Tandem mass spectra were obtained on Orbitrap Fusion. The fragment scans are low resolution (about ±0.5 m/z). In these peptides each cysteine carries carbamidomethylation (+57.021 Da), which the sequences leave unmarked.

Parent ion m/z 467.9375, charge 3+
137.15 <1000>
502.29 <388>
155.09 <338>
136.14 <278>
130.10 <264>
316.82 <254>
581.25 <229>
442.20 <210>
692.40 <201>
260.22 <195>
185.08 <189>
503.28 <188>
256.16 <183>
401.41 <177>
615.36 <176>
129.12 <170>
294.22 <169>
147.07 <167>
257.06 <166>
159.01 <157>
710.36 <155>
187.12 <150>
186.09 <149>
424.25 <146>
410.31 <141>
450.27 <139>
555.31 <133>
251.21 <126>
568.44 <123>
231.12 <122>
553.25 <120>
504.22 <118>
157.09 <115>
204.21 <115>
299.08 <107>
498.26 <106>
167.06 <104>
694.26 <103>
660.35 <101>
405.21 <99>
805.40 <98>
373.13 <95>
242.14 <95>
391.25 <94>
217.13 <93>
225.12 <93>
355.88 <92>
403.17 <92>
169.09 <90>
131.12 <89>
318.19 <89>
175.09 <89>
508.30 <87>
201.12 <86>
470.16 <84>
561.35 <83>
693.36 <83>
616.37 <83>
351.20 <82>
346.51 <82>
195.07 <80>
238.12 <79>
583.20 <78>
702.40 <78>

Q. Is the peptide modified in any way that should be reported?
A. Yes. Mods: a heavy SILAC label on K1 and a heavy SILAC label on K11.

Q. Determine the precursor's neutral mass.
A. Multiplying (m/z − 1.00728) by 3 gives a neutral mass of 1400.791 Da.

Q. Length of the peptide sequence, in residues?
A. It has 11 residues.

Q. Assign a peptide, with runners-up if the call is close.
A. K(+8)IQFNAHIWTK(+8)
Chance of being right: 99%

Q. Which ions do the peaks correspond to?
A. 137.15 y1-H2O, 155.09 y1, 159.01 immonium W, 238.12 y2-H2O, 256.16 y2, 355.88 b6²⁺, 424.25 b7²⁺ or y3-H2O, 442.20 y3, 508.30 b4-NH3, 555.31 y4, 692.40 y5, 693.36 y5+i, 710.36 b6

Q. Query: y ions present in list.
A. y1, y2, y3, y4 and y5.

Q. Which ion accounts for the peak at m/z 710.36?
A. The ion b6 accounts for m/z 710.36: the first 6 residues (KIQFNA), charge 1+.

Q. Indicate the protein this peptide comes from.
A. Oxysterol-binding protein-related protein 9 (OSBPL9, Q96SU4), residues 516 to 526.

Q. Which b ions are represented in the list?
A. b6.